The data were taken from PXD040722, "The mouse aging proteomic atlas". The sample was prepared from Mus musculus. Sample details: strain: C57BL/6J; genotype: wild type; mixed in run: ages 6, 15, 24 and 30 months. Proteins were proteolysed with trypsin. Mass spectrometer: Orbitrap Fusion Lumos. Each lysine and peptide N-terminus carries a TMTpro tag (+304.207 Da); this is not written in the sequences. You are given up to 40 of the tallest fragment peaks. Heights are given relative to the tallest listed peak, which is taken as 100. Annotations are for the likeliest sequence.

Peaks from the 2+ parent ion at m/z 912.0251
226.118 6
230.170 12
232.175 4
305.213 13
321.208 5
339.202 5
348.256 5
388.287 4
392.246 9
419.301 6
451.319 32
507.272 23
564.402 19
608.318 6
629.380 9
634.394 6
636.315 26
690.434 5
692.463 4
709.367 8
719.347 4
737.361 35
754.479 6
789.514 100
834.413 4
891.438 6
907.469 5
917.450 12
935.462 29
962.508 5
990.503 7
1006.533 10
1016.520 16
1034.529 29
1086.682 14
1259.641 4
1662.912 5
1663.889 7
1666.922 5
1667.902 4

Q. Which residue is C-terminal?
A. Lysine (K)

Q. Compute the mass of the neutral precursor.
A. 1822.036 Da = 2 × (m/z − 1.00728).

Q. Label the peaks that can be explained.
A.
y1 +K	451.319
y2 +L	564.402
y3 +Q	692.463
y4 +P	789.514
y7 +PTV	1086.682
b1 +S	392.246
b2 +D	507.272
b3 +E	636.315
b4 +T	737.361
b5 +P	834.413
b6 +T	935.462
b7 +V	1034.529
b9 +PQ	1259.641
b4-18	719.347
b6-18	917.450
b7-18	1016.520
a3	608.318
a4	709.367
a6	907.469
a7	1006.533
internal-PQ	226.118
internal-PQL	339.202
tag ion	305.213

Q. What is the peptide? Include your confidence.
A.
1. SDETPTVPQLK (0.99)

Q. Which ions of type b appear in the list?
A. b1, b2, b3, b4, b5, b6, b7 and b9.

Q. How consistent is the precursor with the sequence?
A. m/z calculated: 912.0239. Resulting error: +1.3 ppm.

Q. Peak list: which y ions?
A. y1, y2, y3, y4 and y7.